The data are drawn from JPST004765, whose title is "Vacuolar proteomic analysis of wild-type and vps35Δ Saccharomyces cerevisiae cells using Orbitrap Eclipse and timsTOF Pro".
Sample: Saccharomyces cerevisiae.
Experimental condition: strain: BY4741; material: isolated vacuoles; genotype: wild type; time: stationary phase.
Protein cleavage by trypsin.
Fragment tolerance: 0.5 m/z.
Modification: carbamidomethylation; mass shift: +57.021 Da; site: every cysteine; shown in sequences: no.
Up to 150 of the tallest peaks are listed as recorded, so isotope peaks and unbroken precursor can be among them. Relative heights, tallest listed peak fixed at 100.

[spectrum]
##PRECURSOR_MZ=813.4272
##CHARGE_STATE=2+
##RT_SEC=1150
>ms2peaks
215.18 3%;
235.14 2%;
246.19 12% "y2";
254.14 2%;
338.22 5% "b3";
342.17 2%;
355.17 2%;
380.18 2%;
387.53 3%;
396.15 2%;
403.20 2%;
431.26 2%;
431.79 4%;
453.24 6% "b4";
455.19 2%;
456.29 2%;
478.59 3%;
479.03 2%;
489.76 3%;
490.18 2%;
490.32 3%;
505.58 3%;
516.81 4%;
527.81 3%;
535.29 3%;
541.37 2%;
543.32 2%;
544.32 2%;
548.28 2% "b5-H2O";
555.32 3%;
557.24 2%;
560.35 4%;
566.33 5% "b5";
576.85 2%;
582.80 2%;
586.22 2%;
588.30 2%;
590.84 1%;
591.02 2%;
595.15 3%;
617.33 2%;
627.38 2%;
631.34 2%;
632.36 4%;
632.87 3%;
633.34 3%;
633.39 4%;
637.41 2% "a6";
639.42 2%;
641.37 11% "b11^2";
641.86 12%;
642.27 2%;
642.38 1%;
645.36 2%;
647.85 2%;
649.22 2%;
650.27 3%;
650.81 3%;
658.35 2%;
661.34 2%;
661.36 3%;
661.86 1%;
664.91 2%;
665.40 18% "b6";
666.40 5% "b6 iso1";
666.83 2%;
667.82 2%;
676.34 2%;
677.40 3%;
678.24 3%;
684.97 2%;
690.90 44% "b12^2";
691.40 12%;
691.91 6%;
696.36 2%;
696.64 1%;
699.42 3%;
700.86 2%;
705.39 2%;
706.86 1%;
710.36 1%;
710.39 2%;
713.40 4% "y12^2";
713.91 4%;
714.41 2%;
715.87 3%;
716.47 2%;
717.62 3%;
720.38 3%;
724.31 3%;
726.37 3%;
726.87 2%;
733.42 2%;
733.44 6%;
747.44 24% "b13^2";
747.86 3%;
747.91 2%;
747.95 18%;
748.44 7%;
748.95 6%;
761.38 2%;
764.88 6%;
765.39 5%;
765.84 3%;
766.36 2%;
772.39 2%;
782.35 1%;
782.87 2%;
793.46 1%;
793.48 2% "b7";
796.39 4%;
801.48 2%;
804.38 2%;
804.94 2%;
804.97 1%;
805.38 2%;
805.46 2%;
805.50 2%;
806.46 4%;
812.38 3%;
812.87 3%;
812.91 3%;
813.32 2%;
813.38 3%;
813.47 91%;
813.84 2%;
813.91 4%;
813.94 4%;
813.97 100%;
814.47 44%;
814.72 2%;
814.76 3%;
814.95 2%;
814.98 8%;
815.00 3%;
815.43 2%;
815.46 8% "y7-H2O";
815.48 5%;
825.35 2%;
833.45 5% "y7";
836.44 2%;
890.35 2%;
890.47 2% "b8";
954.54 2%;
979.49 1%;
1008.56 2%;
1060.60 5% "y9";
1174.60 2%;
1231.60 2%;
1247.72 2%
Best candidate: SLHDIVKPEDFVLN 99%
Calculated monoisotopic mass: 1624.8461 Da | Error: -3.8 ppm | Explained intensity: 21% | Cleavages seen: 10 of 13 | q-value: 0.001 | Measured neutral mass: 1624.840 Da | Stretches of unproven order: S1-L2, E9-F11